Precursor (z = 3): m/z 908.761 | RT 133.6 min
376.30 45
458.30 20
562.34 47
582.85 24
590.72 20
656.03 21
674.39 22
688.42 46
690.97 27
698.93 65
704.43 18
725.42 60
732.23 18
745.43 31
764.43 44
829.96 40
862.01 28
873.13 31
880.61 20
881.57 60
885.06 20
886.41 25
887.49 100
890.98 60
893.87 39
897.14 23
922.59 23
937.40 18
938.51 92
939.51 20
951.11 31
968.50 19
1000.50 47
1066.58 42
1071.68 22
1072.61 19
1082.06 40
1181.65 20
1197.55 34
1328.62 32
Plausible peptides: {"(tmt)-LDM(ox)VPHLETDMMQGGVYGSGGER": 0.50, "(tmt)-LDMVPHLETDM(ox)MQGGVYGSGGER": 0.45}
Species: Homo sapiens | Measured neutral mass: 2723.261 Da
Labelled peaks, taking the likeliest candidate: b2 at 458.30, y6 at 562.34, y13-H2O^2 at 656.03, y19^3 at 674.39, b10^2 at 698.93, b4 at 704.43, y7 at 725.42, b11^2 at 764.43, b12^2 at 829.96, y9 at 881.57, b13-H2O^2 or y17-H2O^2 at 885.06, y17^2 or b13^2 at 893.87, b14^2 at 922.59, y10 at 938.51, y10 iso1 at 939.51, b15^2 at 951.11, b16^2 at 1000.50, y11 at 1066.58, b17^2 at 1082.06, y12 at 1197.55, y13 at 1328.62

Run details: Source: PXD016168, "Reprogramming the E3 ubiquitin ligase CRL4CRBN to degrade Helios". Biological source: Homo sapiens. Recorded for this sample: run type: fraction series; strain: Jurkat; material: cells; health: T-cell acute lymphoblastic leukemia cell line; time: 4 hours; tmt channels: vehicle (DMSO) x3, ALV1 1 µM, ALV2 1 µM; fraction: 22. Proteolysis was carried out with trypsin. The instrument in this experiment was Orbitrap Fusion Lumos; ions were fragmented by CID. The fragment scans are low resolution (about ±0.5 m/z).